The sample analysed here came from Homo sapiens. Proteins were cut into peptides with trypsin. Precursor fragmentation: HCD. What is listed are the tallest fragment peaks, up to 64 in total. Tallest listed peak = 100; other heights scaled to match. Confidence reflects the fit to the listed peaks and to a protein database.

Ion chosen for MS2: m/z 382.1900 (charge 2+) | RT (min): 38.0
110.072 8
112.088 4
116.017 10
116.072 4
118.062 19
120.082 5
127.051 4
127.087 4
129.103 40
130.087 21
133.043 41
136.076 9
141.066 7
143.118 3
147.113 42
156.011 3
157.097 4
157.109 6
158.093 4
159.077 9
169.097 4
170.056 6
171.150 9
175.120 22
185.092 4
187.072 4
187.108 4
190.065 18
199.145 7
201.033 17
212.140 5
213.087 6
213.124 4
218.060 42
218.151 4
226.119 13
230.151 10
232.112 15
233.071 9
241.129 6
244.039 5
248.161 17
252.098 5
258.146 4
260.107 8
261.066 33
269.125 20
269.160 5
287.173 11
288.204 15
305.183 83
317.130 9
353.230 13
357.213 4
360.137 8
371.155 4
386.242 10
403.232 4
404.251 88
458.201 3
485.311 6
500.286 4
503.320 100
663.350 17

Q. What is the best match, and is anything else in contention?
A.
1) [Carbamyl]-GC[Carbamidomethyl]VVGTK | highly likely

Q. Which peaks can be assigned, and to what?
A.
147.11  y1 +K
248.16  y2 +T
305.18  y3 +G
404.25  y4 +V
503.32  y5 +V
663.35  y6 +C[Carbamidomethyl]
261.07  b2 +[Carbamyl]-GC[Carbamidomethyl]
360.14  b3 +V
129.10  y1-H2O
130.09  y1-NH3
230.15  y2-H2O
287.17  y3-H2O
386.24  y4-H2O
485.31  y5-H2O
233.07  a2
141.07  internal-GT-H2O
157.10  internal-VG
159.08  internal-GT
171.15  internal-VV-CO
199.15  internal-VV
232.11  internal-C[Carbamidomethyl]V-CO
258.15  internal-VGT
260.11  internal-C[Carbamidomethyl]V
357.21  internal-VVGT
133.04  Imm-C(cam)

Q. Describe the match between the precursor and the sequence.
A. Theoretical m/z = 382.1920, thus error = -5.2 ppm.

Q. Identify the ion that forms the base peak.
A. For m/z 503.320, the assignment is y5: the last 5 residues (VVGTK), charge 1+.